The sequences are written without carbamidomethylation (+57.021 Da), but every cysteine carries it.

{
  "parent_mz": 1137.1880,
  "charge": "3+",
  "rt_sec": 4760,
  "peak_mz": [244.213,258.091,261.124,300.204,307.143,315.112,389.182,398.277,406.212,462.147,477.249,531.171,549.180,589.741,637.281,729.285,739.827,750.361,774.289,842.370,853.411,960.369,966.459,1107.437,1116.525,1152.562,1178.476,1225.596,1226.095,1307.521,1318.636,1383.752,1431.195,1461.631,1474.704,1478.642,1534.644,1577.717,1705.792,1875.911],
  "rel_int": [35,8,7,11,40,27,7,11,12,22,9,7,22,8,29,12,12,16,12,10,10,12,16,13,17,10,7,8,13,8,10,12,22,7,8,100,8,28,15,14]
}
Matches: {"CPGM[+15.9949]SPQWFAEQVGIKVPEDCNIICAVCK": "highly likely, 95%"}
Formula: C146H229N39O45S5
Calculated monoisotopic mass: 3408.5433 Da
Error: -0.3 ppm
Explained intensity: 82%
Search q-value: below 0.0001
Measured neutral mass: 3408.542 Da
Order not fixed by the main ion series: C1-P2, P6-Q7, Q12-V13, G14-I15, P18-I23, C28-K29
Identified fragments: {"b2": 258.09, "y2": 307.14, "b3": 315.11, "y3-NH3": 389.18, "int. VGIK": 398.28, "y3": 406.21, "b4": 462.15, "y4": 477.25, "b5-H2O": 531.17, "b5": 549.18, "y5": 637.28, "int. PEDCNI": 729.29, "y12^2": 739.83, "y6": 750.36, "b7": 774.29, "y14^2": 853.41, "b8": 960.37, "b17^2": 966.46, "b9": 1107.44, "b10": 1178.48, "y21^2": 1225.60, "y21^2+i": 1226.10, "b11": 1307.52, "y22^2": 1318.64, "y24^2": 1431.20, "y25^2": 1474.70, "y12": 1478.64, "b13": 1534.64, "y13": 1577.72, "y14": 1705.79, "y16": 1875.91}

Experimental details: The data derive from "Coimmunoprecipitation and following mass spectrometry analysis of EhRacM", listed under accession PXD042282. Sampled organism(s): Entamoeba histolytica HM-1:IMSS. Sample details: strain: HM-1:IMSS; material: trophozoites; genotype: empty vector (pEhEx-HA mock); treatment: DSP crosslinking; medium: BIS medium; extract: anti-HA co-immunoprecipitation eluate. The sample was digested using trypsin. What were the spectra measured on? Orbitrap Fusion Lumos.